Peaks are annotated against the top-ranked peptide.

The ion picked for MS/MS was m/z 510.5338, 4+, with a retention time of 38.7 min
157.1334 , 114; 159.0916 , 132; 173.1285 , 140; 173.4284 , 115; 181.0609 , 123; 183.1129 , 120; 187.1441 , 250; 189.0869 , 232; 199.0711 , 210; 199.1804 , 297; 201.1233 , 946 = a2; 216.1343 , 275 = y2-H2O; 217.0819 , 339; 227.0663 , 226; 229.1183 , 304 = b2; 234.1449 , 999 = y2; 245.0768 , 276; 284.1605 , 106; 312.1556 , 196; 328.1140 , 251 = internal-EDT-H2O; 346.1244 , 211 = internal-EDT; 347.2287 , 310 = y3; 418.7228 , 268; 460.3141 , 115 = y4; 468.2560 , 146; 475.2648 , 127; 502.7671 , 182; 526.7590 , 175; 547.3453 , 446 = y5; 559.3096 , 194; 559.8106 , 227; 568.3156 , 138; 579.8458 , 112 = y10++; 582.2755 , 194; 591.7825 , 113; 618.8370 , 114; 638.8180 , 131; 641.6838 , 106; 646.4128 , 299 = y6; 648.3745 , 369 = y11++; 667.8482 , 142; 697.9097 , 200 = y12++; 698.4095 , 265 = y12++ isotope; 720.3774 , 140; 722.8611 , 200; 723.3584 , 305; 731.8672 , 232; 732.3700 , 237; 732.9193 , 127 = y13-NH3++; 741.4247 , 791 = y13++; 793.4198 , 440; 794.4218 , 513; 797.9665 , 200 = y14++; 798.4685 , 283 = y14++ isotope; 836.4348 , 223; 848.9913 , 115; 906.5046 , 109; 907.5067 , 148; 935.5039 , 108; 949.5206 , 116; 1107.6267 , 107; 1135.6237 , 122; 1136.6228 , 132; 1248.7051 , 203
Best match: VEDTLSVHRNELVSLLSK
P(correct): 0.99
Formula: C88H151N25O30; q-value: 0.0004; Residues the ladder does not order: V1-E2, D3-T4, R9-L12, S17-K18

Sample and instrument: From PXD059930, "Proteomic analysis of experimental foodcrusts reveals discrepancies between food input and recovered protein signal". The peptides result from digestion with trypsin. Instrument = Orbitrap Fusion; fragmentation = HCD.